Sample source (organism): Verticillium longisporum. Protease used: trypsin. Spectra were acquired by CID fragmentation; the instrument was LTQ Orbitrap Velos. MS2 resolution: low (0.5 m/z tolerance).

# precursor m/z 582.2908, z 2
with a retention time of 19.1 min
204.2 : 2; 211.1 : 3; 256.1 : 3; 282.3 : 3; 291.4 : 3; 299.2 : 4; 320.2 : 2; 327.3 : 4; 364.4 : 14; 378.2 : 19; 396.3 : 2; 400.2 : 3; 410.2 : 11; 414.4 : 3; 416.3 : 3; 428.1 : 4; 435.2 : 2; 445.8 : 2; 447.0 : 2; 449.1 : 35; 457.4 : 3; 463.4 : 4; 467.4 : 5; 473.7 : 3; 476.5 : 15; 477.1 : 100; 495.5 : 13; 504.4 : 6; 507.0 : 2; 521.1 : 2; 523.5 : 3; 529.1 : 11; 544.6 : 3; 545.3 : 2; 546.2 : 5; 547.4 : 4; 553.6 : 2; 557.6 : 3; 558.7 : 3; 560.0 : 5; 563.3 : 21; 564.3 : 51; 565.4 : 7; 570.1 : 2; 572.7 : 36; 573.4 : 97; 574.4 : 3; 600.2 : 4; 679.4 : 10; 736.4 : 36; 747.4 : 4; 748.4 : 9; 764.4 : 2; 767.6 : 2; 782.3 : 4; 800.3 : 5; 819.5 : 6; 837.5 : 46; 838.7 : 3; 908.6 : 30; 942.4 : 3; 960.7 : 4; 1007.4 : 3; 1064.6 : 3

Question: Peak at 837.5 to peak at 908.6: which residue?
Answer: The separation is 71.1, consistent with alanine (A) at residue mass 71.0.

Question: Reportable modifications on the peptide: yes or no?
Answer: Yes, this peptide carries carbamidomethylation on C10.

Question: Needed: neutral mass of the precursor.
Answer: Neutral mass = 2 × (m/z − 1.00728) = 1162.567 Da.

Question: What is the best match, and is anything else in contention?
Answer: VGVATGDTVC(+57.02)GK
Probability: 0.99
Alternative assignments: none

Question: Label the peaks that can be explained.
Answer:
ion	m/z
y2	204.2
y3	364.4
y4	463.4
y5	564.3
y6	679.4
y7	736.4
y8	837.5
y9	908.6
y10++	504.4
y11	1064.6
b4	327.3
y8-H2O	819.5
y10-H2O++	495.5
b6-H2O	467.4
a6	457.4
parent-H2O++	573.4
y5 isotope	565.4
y8 isotope	838.7

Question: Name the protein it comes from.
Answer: Alpha-galactosidase CBM13 domain-containing protein (HYQ45_010779, A0A8I3AQN7), residues 131 to 142 (other genes whose proteins hold it: 2).